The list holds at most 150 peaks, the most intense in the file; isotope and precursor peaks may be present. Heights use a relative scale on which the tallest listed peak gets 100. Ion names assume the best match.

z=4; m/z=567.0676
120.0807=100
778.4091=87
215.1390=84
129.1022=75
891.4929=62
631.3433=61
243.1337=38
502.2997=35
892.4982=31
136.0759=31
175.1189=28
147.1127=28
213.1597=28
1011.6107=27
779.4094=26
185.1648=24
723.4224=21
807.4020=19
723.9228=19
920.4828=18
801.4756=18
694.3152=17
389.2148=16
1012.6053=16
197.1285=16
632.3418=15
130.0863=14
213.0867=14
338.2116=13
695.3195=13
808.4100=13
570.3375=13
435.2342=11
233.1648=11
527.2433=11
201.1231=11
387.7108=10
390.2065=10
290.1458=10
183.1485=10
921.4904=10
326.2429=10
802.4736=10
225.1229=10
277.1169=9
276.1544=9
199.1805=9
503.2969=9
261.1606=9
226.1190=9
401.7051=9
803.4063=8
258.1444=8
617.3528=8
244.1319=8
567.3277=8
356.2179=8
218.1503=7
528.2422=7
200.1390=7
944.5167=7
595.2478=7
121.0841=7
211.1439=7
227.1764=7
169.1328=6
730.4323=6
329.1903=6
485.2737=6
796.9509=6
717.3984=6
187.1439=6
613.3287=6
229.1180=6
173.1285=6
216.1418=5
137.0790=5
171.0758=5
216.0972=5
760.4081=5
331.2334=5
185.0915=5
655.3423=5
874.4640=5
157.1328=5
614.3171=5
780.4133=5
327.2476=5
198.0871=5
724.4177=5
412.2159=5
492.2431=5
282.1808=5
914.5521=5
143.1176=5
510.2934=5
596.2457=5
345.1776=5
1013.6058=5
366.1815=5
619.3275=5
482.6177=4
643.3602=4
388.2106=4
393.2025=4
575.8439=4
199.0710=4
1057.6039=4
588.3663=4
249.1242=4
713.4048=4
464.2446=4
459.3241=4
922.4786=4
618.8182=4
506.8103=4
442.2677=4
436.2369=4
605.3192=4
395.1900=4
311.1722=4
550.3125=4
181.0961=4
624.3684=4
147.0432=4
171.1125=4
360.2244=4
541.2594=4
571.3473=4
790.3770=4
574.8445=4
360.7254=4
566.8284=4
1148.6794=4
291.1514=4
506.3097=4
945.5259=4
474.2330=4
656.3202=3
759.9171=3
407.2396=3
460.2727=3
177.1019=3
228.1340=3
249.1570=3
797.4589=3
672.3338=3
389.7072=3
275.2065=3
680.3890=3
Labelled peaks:
y1 +K 147.1127
y2 +E 276.1544
y5 +DLI 617.3528
y6 +I 730.4323
y7 +A 801.4756
y8 +L 914.5521
y9 +P 1011.6107
y9^2 506.3097
y10 +H 1148.6794
y10^2 574.8445
y11^2 +V 624.3684
y13^2 +PT 723.4224
y13^3 482.6177
y14^2 +F 796.9509
b2 +QS 216.0972
b15^3 550.3125
y1-H2O 129.1022
y1-NH3 130.0863
y2-H2O 258.1444
y6-NH3 713.4048
b2-H2O 198.0871
b2-NH3 199.0710
b3-H2O 311.1722
b4-H2O 412.2159
b5-H2O 527.2433
b6-H2O 655.3423
b6-NH3 656.3202
b7-NH3 803.4063
b7-H2O^2 401.7051
b11-H2O^2 618.8182
PLA internal 282.1808
TDK internal 345.1776
PTVH internal 435.2342
TDKF internal 492.2431
PLAID internal 510.2934
immonium F 120.0807
immonium F isotope 121.0841
PTVH internal isotope 436.2369
y9^2 isotope 506.8103
b5-H2O isotope 528.2422
y13^2 isotope 723.9228
y13^2 2nd isotope 724.4177
y14^2 isotope 797.4589
y7 isotope 802.4736
y9 isotope 1012.6053
y9 2nd isotope 1013.6058
Best match: QSITDKFPTVHPLAIDLIEK
Chance of being right: 0.99
Other possibilities: nothing close
Chemical formula: C104H169N25O31
Theoretical neutral mass: 2264.2416 Da
Intensity explained: 31%
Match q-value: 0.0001
Protein: Mitogen-activated protein kinase 6 (MPK6, Q39026)
Protein positions: 308-327
Organism: Arabidopsis thaliana
Residues the ladder does not order: Q1-S2, I3-K6, P8-T9, D16-I18
Probably co-isolated: EILFEIVDR/2 at m/z 567.31, with y1 175.1189, b2 243.1337, y2 290.1458, b3 356.2179, y3 389.2148, y4 502.2997, y5 631.3433, y6 778.4091, y7 891.4929

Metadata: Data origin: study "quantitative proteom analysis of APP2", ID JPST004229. The analysed material came from Arabidopsis thaliana. The study examines how Rubisco large subunit (RbcL) in Arabidopsis is processed at its N-terminus by chloroplast aminopeptidases (MetAP1C, AMPP2) and the acetyltransferase GNAT7. It asks how disrupting this pathway affects Rubisco assembly, stimulation and stability. This dataset is a quantitative proteome analysis related to AMPP2. The protease used was trypsin. Precursors were fragmented using HCD; instrument: Orbitrap Exploris 480.